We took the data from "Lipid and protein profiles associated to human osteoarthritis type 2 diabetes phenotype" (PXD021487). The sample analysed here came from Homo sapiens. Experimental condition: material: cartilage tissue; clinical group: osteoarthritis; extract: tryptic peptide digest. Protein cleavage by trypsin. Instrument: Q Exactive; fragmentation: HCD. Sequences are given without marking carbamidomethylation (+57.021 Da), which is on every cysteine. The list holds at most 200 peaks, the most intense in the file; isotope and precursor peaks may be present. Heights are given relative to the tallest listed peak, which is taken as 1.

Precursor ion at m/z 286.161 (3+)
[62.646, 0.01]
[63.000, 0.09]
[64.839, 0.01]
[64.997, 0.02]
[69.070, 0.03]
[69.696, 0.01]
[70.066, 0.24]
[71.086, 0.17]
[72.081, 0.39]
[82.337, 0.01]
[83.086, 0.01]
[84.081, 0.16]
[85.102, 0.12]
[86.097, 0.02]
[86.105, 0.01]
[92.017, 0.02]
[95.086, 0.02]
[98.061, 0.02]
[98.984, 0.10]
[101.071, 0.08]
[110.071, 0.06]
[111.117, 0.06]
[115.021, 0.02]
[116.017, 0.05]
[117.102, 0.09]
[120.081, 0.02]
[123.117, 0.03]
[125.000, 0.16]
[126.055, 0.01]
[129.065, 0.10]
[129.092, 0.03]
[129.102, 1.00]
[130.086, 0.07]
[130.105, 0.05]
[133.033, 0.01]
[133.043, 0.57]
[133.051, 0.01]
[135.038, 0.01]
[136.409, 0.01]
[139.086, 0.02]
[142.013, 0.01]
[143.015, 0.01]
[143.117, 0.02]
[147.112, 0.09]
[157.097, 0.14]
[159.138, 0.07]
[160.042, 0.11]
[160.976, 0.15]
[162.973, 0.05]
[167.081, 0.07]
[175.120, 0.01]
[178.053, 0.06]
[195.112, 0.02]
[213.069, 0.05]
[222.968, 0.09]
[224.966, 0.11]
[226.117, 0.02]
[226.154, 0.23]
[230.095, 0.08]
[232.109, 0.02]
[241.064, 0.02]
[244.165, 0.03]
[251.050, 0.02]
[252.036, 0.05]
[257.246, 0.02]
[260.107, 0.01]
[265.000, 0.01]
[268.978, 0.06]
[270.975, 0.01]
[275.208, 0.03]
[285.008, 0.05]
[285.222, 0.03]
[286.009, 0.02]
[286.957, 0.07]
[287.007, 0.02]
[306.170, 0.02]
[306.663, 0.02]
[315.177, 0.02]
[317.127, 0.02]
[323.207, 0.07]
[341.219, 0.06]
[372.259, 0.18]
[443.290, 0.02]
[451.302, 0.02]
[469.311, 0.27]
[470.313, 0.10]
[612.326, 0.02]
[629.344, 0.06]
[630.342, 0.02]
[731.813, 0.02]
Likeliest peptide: AGVCPPKK (confidence 99%)
Formula: C37H65N11O10S
Theoretical neutral mass: 855.4637 Da
Observed mass: 855.461 Da
Stretches of unproven order: A1-G2
Annotated peaks: 70.07 [immonium P]; 72.08 [immonium V]; 84.08 [immonium K-17]; 101.07 [a(2)]; 129.07 [b(2)]; 129.10 [y(1)-18]; 130.09 [y(1)-17]; 130.11 [y(1)-18 M+1]; 133.04 [immonium C(cam)]; 147.11 [y(1)]; 275.21 [y(2)]; 306.66 [y(5)-17^2]; 315.18 [y(5)^2]; 317.13 [int. GVC]; 323.21 [int. PPK]; 372.26 [y(3)]; 451.30 [y(4)-18]; 469.31 [y(4)]; 470.31 [y(4) M+1]; 612.33 [y(5)-17]; 629.34 [y(5)]; 630.34 [y(5) M+1]